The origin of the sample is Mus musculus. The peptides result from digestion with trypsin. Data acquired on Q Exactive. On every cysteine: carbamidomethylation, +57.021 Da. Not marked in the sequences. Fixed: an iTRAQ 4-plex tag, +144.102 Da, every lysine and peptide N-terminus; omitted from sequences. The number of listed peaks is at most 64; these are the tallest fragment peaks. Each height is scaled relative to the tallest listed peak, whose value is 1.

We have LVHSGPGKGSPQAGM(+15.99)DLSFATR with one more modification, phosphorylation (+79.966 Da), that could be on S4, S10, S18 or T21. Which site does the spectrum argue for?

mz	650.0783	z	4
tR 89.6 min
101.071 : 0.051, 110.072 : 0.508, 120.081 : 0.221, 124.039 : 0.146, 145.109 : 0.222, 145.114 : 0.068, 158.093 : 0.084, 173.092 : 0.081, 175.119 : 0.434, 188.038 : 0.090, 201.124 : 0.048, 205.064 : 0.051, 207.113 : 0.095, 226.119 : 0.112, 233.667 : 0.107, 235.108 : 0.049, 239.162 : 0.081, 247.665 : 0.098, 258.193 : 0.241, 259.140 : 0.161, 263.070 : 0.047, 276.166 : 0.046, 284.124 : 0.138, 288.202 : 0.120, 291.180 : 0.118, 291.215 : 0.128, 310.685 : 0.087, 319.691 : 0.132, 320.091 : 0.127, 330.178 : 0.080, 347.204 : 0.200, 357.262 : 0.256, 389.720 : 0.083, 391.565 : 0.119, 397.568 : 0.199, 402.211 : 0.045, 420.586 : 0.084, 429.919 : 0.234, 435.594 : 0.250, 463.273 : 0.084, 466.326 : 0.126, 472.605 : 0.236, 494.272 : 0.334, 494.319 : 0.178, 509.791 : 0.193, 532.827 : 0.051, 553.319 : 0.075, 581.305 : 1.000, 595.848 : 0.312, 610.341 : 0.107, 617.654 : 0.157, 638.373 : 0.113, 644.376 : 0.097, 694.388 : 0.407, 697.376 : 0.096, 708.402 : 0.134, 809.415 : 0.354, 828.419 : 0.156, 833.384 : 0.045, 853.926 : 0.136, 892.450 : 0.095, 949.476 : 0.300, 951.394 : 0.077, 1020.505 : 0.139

The ions b(4)(2+) at 291.180, b(5)(2+) at 319.691 and b(5) at 638.373 fit S10 and not S4. Take y(5) at 581.305, y(6) at 694.388 and y(7) at 809.415: this evidence fits S10 and not S18. Looking at y(5) at 581.305, y(6) at 694.388 and y(7) at 809.415, the match is with S10, not with T21. It sits on S10: LVHSGPGKGS(+79.97)PQAGM(+15.99)DLSFATR.

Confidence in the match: 0.99
Peak annotations:
ion	m/z
imm. Q	101.07
imm. H	110.07
imm. F	120.08
tag ion	145.11
y(1)-17	158.09
AT internal	173.09
y(1)	175.12
LS internal	201.12
GM(+15.99) internal	205.06
SF-28 internal	207.11
PQ internal	226.12
SF internal	235.11
b(3)(2+)	247.67
b(1)	258.19
y(2)-17	259.14
M(+15.99)D internal	263.07
y(2)	276.17
b(4)(2+)	291.18
b(5)-18(2+)	310.69
b(5)(2+)	319.69
GM(+15.99)D internal	320.09
y(3)-17	330.18
y(3)	347.20
b(2)	357.26
a(3)	466.33
y(4)	494.27
b(3)	494.32
b(8)(2+)	532.83
y(5)	581.31
b(10)-98(2+)	595.85
b(5)	638.37
b(11)-98(2+)	644.38
y(6)	694.39
b(12)-98(2+)	708.40
y(7)	809.42
y(8)-64	892.45
y(9)-64	949.48
y(10)-64	1020.51